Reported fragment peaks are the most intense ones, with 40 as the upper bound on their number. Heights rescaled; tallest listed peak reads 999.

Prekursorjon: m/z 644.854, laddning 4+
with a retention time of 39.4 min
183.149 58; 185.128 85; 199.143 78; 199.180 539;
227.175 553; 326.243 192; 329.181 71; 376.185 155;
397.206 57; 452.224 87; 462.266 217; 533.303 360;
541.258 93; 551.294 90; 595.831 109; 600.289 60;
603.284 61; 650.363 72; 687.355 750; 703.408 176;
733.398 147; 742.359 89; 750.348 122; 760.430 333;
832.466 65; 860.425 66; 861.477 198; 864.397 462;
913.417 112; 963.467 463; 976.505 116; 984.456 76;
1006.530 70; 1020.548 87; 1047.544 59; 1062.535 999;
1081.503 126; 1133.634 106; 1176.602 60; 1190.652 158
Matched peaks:
ion	m/z
b2	185.128
internal TGGL	329.181
internal GPLE	397.206
y4	462.266
y5	533.303
b12(2+)	595.831
y7	703.408
y8	760.430
y9	861.477
y10	976.505
b10	1020.548
y11	1047.544
b11	1133.634
b12	1190.652
Peptide call: LATLQEHVAGLGPLEADTGGLASTVR (prob. 90%)
Modifications: none | Elemental formula: C111H186N32O38 | Matched intensity: 27% | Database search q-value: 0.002 | Measured neutral mass: 2575.387 Da | Order not shown by the fragments: L1-A2, T3-G10, P13-E15, G20-L21, S23-R26

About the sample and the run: Origin (species): Canis lupus lupus. Sample conditions: material: periodontal ligament stem cells. Proteins were cut into peptides with trypsin. Measurements were performed with Q Exactive as the instrument.